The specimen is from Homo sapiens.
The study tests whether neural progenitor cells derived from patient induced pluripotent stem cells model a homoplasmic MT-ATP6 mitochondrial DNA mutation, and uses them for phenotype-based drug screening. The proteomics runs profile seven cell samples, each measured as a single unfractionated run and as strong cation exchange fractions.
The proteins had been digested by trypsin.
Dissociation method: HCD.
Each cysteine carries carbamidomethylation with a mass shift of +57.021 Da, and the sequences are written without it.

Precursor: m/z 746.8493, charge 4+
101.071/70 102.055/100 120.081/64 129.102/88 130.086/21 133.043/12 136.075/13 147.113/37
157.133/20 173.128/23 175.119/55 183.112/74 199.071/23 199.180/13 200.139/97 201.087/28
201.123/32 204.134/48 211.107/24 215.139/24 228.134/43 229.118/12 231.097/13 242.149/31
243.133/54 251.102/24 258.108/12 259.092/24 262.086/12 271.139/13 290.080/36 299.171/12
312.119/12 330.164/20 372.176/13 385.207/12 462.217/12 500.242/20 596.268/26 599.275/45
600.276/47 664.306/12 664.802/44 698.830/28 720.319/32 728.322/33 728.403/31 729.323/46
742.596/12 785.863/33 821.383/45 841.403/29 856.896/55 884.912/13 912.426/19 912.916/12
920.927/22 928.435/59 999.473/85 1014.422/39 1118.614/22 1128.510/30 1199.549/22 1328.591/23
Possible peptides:
#1 QVEQEKCEIQAALEEAEASLEHEEGK (tentative, 50%)
#2 QVEQEKCELQAALEEAEASLEHEEGK (tentative, 50%)
Measured neutral mass: 2983.368 Da
Marked peaks (first sequence): [(147.113, "y1"), (204.134, "y2"), (462.217, "y4"), (599.275, "y5"), (728.322, "y6"), (841.403, "y7"), (928.435, "y8"), (999.473, "y9"), (500.242, "y9^2"), (1128.510, "y10"), (1199.549, "y11"), (600.276, "y11^2"), (1328.591, "y12"), (664.802, "y12^2"), (729.323, "y13^2"), (785.863, "y14^2"), (821.383, "y15^2"), (856.896, "y16^2"), (920.927, "y17^2"), (228.134, "b2"), (129.102, "y1-H2O"), (130.086, "y1-NH3"), (720.319, "y13-H2O^2"), (912.426, "y17-NH3^2"), (211.107, "b2-NH3"), (596.268, "b5-H2O"), (1014.422, "b8-NH3"), (698.830, "b12-H2O^2"), (884.912, "b15-NH3^2"), (101.071, "a1"), (200.139, "a2"), (742.596, "p-NH3^4"), (173.128, "int. SL-CO"), (183.112, "int. SL-H2O"), (201.087, "int. EA"), (201.123, "int. SL"), (215.139, "int. EI-CO"), (229.118, "int. VE"), (231.097, "int. EE-CO"), (242.149, "int. IQ"), (243.133, "int. EI"), (258.108, "int. EQ"), (259.092, "int. EE"), (262.086, "int. CE-CO"), (271.139, "int. QAA"), (290.080, "int. CE"), (330.164, "int. SLE"), (372.176, "int. LEE"), (385.207, "int. AALE"), (102.055, "imm. E"), (133.043, "imm. C(cam)")]